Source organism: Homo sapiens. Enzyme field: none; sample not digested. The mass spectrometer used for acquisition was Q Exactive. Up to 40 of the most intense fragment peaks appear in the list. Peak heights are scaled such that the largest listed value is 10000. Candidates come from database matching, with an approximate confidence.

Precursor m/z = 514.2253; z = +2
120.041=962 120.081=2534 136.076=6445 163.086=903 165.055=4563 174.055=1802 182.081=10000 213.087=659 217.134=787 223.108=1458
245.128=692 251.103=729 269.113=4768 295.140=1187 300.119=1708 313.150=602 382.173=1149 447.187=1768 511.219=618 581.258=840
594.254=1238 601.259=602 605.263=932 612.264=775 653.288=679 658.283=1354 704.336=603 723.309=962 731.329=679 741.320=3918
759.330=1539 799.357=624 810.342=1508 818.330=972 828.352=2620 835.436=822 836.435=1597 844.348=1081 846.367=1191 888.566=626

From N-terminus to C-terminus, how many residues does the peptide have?
10 amino acid residues.

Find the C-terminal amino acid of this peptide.
Tyrosine (Y).

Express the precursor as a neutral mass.
It is 1026.436 Da, since (m/z − 1.00728) × 2 gives that value.

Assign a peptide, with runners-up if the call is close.
FPDSPGGTSY (prob. 98%)

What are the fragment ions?
imm(F)	120.081
imm(Y)	136.076
y1	182.081
internal-PD	213.087
a2	217.134
b2	245.128
y2-H2O	251.103
y2	269.113
internal-PDS	300.119
internal-PGGT	313.150
b4	447.187
y6	581.258
b6	601.259
b7	658.283
b8-H2O	741.320
b8	759.330
b9-H2O	828.352
b9	846.367

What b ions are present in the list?
b2, b4, b6, b7, b8 and b9.